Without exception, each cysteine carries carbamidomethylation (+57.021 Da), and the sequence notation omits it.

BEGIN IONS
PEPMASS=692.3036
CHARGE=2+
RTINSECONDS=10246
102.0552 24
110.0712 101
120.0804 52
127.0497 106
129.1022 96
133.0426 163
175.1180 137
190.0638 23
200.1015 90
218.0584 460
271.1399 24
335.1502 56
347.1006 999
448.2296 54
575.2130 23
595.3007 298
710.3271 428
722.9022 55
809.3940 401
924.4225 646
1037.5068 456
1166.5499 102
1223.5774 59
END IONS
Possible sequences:
1. CGELDVDFLCR - 99%
Chemical formula: C57H90N16O20S2; Precursor error: -2.3 ppm; Matched intensity: 90%; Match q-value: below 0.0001; Protein: UDP-N-acetylmuramoylalanine--D-glutamate ligase (murD, Q88N78); Observed mass: 1382.593 Da
Marked peaks: 175.1180 y1 +R | 335.1502 y2 +C | 448.2296 y3 +L | 595.3007 y4 +F | 710.3271 y5 +D | 809.3940 y6 +V | 924.4225 y7 +D | 1037.5068 y8 +L | 1166.5499 y9 +E | 1223.5774 y10 +G | 218.0584 b2 +CG | 347.1006 b3 +E | 575.2130 b5 +LD | 133.0426 a1 | 190.0638 a2 | 102.0552 imm E | 120.0804 imm F

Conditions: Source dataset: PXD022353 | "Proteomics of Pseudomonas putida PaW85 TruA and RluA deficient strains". Organism: Pseudomonas putida KT2440. Sample conditions: strain: PaW85 (KT2440 isogenic); material: whole cells; genotype: rluA deletion; medium: M9 glucose + casamino acids; time: mid-log phase. The enzyme used for digestion was trypsin. Spectra from LTQ Orbitrap XL.